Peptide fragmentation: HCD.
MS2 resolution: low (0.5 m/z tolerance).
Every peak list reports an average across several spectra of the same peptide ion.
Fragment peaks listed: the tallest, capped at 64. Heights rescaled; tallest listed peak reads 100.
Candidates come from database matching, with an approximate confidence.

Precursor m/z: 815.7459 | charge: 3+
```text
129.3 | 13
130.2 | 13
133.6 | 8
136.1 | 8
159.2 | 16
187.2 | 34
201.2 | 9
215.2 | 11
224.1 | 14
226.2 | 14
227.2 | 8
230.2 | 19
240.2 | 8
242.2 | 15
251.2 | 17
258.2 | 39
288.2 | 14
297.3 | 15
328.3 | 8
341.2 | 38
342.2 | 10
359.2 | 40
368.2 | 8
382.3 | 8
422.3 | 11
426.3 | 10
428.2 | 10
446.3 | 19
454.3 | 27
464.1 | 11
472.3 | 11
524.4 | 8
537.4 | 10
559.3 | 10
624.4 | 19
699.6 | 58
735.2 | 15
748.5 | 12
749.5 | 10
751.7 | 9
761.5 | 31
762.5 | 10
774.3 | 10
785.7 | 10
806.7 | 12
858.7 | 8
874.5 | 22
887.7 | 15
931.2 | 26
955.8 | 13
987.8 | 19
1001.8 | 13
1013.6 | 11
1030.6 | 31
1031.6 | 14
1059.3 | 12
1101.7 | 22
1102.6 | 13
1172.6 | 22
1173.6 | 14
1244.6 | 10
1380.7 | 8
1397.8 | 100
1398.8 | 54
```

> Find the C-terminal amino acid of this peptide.
Lysine (K)

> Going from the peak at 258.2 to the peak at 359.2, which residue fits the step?
The observed gap, 101.0, agrees with the residue mass of threonine (T), 101.0.

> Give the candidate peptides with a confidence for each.
AWTILSGM(ox)TAPQAAGVIHSDFQK
Confidence in the match: 99%

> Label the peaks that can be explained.
1397.8 is y13, 699.6 is y13++, 1398.8 is y13 isotope, 359.2 is b3, 258.2 is b2, 341.2 is b3-H2O, 761.5 is y6, 1030.6 is y9, 454.3 is b4-H2O, 931.2 is y18++, 1101.7 is y10, 1172.6 is y11, 874.5 is y7, 624.4 is y5, 230.2 is a2, 987.8 is y19++, 159.2 is Imm-W, 735.2 is y14++, 887.7 is y17++, 1173.6 is y11 isotope, 1031.6 is y9 isotope, 130.2 is y1-NH3, 1102.6 is y10 isotope, 1013.6 is y9-NH3, 472.3 is b4, 422.3 is y3, 537.4 is y4, 785.7 is y15++, 762.5 is y6 isotope, 524.4 is y15+++, 1380.7 is y13-NH3, 240.2 is b2-H2O

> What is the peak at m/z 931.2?
Identity of m/z 931.2: y18++ - the last 18 residues (SGMTAPQAAGVIHSDFQK), charge 2+.

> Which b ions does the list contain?
b2, b3 and b4.

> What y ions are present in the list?
y3, y4, y5, y6, y7, y9, y10, y11, y13, y14, y15, y17, y18 and y19.

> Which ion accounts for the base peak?
The identity of the m/z 1397.8 peak is y13: the last 13 residues (PQAAGVIHSDFQK), charge 1+.